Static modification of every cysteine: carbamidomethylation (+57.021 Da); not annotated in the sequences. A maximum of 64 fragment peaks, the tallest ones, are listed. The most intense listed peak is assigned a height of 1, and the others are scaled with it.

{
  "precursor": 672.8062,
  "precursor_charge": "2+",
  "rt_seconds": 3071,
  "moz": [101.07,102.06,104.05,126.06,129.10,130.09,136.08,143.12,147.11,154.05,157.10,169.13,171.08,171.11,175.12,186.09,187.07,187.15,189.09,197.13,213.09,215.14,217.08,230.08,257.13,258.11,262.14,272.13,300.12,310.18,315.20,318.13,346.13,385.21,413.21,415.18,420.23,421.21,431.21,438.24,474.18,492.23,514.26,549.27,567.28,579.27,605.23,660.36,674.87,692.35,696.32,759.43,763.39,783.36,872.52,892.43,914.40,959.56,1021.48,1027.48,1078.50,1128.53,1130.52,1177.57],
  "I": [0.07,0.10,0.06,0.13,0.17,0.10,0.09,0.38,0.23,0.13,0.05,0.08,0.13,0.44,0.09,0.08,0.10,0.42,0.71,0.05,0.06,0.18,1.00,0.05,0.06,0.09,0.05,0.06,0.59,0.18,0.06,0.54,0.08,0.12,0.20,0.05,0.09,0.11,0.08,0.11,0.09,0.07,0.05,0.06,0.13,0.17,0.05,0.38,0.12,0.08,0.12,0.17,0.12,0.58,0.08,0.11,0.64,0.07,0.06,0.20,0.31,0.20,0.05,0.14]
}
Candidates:
- SETLMSEEQYK: 0.99
PTMs: none | Molecular formula: C56H89N13O23S | Monoisotopic mass: 1343.5915 Da | Precursor mass error: +4.7 ppm | Share of listed intensity explained: 64% | Bonds covered: 9 of 10 | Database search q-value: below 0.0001 | Protein's organism: Candida albicans | Residues whose order the peaks leave open: S1-E2
Annotation: {"b2": 217.08, "a2": 189.09, "y7": 914.40, "b3-H2O": 300.12, "y6": 783.36, "b3": 318.13, "int(TL-CO)": 187.15, "y1": 147.11, "y8": 1027.48, "b4-H2O": 413.21, "y9": 1128.53, "y2": 310.18, "int(TL)": 215.14, "y1-H2O": 129.10, "y4": 567.28, "y5": 696.32, "y3": 438.24, "y3-NH3": 421.21, "y1-NH3": 130.09, "E immonium": 102.06, "Y immonium": 136.08, "int(SEEQ)": 474.18, "int(EQ)": 258.11, "y3-H2O": 420.23, "b4": 431.21, "int(SEE)": 346.13, "Q immonium": 101.07, "M immonium": 104.05, "y4-H2O": 549.27, "int(TL-H2O)": 197.13}

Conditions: Taxon: Candida albicans. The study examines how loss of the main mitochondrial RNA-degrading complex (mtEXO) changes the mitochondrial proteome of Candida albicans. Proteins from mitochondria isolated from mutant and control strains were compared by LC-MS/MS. The sample: material: isolated mitochondria; extract: FASP trypsin digest. Protease used: trypsin. Acquisition details: instrument LTQ Orbitrap Elite, fragmentation HCD.